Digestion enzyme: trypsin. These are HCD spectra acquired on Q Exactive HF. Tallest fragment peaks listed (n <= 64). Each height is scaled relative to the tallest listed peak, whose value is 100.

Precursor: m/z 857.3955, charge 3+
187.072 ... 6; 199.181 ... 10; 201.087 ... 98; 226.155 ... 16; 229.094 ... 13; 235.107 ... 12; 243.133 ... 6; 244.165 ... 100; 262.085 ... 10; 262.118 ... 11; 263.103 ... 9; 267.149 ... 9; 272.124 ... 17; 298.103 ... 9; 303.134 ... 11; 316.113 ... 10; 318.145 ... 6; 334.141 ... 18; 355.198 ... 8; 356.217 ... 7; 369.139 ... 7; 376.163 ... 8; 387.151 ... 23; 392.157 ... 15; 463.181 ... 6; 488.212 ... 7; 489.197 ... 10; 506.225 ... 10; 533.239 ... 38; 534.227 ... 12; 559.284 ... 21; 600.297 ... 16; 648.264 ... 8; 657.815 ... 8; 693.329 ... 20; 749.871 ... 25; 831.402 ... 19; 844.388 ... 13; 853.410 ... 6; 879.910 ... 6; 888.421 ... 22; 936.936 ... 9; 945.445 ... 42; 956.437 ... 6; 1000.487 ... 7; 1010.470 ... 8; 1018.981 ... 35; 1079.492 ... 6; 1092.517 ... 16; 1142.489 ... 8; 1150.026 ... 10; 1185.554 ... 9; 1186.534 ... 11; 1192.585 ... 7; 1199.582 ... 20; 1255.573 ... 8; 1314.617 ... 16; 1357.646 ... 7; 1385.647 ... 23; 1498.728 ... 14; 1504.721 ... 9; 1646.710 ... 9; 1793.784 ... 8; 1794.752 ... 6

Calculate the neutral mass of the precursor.
Taking the proton mass 1.00728 off the m/z and then multiplying by 3 gives 2569.165 Da.

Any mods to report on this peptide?
Yes, the peptide bears carbamidomethylation on C19.

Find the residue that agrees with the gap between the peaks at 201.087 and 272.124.
The gap equals 71.037 and corresponds to alanine (A), which has a residue mass of 71.037.

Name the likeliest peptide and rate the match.
AEADFFNNYLADAQRPVDC[+57.0215]EPK 99%

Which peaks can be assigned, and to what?
y2 +PK	244.165
y4 +C[+57.0215]E	533.239
y5 +D	648.264
y7 +PV	844.388
y8 +R	1000.487
y10 +AQ	1199.582
y10(2+)	600.297
y11 +D	1314.617
y11(2+)	657.815
y12 +A	1385.647
y12(2+)	693.329
y13 +L	1498.728
y13(2+)	749.871
y14(2+) +Y	831.402
y15(2+) +N	888.421
y16(2+) +N	945.445
y17(2+) +F	1018.981
y18(2+) +F	1092.517
y19(2+) +D	1150.026
y20(2+) +A	1185.554
b2 +AE	201.087
b3 +A	272.124
b4 +D	387.151
y2-H2O	226.155
y3-H2O	355.198
y15-NH3(2+)	879.910
y16-NH3(2+)	936.936
b4-H2O	369.139
b18-H2O(2+)	1010.470
int AD	187.072
int NN	229.094
int DF-CO	235.107
int FN	262.118
int DF	263.103
int EAD-H2O	298.103
int EAD	316.113
int ADF	334.141
int FNN	376.163
int NNY	392.157
int EADF	463.181

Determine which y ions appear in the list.
y2, y4, y5, y7, y8, y10, y11, y12, y13, y14, y15, y16, y17, y18, y19 and y20.